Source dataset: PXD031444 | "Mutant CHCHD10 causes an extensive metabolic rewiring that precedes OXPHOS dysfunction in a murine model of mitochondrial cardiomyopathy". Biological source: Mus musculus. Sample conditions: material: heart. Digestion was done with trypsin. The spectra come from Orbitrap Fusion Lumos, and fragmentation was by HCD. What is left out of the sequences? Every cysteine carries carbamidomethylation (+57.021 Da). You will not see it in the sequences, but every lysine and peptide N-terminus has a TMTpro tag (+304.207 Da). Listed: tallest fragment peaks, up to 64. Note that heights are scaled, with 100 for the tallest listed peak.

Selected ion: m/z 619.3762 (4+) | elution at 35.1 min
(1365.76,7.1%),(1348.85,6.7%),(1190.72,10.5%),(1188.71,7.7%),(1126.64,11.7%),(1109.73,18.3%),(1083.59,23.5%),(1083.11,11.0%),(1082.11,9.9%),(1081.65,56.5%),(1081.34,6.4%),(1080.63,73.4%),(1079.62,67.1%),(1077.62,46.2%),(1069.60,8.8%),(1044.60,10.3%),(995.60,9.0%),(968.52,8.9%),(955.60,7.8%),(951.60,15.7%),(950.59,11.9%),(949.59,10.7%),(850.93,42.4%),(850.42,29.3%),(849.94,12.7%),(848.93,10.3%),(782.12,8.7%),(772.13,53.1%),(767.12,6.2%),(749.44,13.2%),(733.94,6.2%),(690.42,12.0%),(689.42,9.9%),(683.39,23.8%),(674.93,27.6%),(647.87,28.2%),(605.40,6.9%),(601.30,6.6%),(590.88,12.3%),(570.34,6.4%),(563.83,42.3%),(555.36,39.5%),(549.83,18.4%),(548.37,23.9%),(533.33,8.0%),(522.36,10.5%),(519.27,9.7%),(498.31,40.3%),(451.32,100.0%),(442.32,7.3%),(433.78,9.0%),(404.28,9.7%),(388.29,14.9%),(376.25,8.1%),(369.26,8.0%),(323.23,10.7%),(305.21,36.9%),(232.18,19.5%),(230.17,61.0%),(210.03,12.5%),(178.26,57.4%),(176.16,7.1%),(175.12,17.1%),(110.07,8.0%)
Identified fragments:
whole tag	305.21
b1++	369.26
b2++	433.78
y2++	442.32
y1	451.32
b3++	498.31
y4++	555.36
b4++	563.83
y5++	590.88
b6++	647.87
y7++	674.93
b7++	683.39
b3	995.60
y4	1109.73
b4	1126.64
y7	1348.85
b7	1365.76
Putative peptide: KEEMPAAPEKK
Chance of being right: 99%
Next best: none
Mods: only the fixed ones; Elemental formula: C86[13C]28H192N18[15N]8O30S; Calculated monoisotopic mass: 2473.4721 Da; Precursor mass error: +1.5 ppm; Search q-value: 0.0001; Protein: Neurofilament heavy polypeptide (Nefh, P19246); Position in protein: 1011-1021; Species: Mus musculus; Measured neutral mass: 2473.476 Da